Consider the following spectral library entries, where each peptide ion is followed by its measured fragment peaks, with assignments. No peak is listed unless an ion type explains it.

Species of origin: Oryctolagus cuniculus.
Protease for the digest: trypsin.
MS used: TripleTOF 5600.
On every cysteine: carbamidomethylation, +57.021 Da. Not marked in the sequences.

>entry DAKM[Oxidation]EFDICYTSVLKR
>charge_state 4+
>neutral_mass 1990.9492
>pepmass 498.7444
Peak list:
703.445;100 "y6"
602.398;62 "y5"
866.507;53 "y7"
120.081;44 "imm F"
591.247;25 "b5"
1026.537;23 "y8"
416.297;22 "y3"
515.367;17 "y4"
315.170;17 "b3"
286.187;16 "y2-NH3"
175.117;16 "y1"
303.212;14 "y2"
133.044;11 "imm C(cam)"
159.075;10 "a2"
513.767;10 "y8 2+"
297.153;8 "b3-H2O"
399.266;8 "y3-NH3"
424.152;8 "int M[Oxidation]EF"
738.318;7 "b6"
398.205;7 "b4-CH4SO"
585.375;7 "y5-NH3"
848.486;6 "y7-H2O"
102.055;6 "imm E"
287.174;6 "a3"
352.232;6 "y6 2+"
685.442;6 "y6-H2O"
444.182;5 "b4-H2O"
835.328;3 "b7-H2O"
Assignment confidence: very high, 99%

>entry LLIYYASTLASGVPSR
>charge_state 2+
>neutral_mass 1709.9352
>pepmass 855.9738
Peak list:
1045.566;100 "y11"
1208.615;88 "y12"
1371.684;86 "y13"
974.527;72 "y10"
227.175;70 "b2"
359.205;50 "y3"
199.181;48 "a2"
673.363;43 "y7"
342.175;41 "y3-NH3"
786.449;32 "y8"
602.329;26 "y6"
887.502;24 "y9"
277.153;22 "int IY"
1484.767;21 "y14"
515.296;19 "y5"
340.260;18 "b3"
136.076;18 "imm Y"
440.216;15 "int IYY"
249.161;14 "int IY-CO"
398.173;13 "int YYA"
390.236;12 "int LIY"
956.516;8 "y10-H2O"
245.124;8 "y2-NH3"
458.279;7 "y4"
175.117;7 "y1"
341.192;7 "y3-H2O"
1190.615;7 "y12-H2O"
1027.564;6 "y11-H2O"
869.479;5 "y9-H2O"
284.159;5 "int VPS"
373.211;5 "int ASTL"
1353.658;4 "y13-H2O"
207.112;4 "int YA-CO"
235.110;4 "int YA"
441.238;4 "y4-NH3"
302.172;4 "int STL"
Assignment confidence: very high, 99%

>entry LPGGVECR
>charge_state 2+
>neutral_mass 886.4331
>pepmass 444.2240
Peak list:
677.304;100 "y6"
387.685;45 "y7 2+"
464.197;20 "y3"
620.294;20 "y5"
774.344;18 "y7"
335.156;18 "y2"
133.044;8 "imm C(cam)"
155.082;8 "int PG"
158.096;8 "y1-NH3"
318.119;8 "y2-NH3"
Assignment confidence: very high, 99%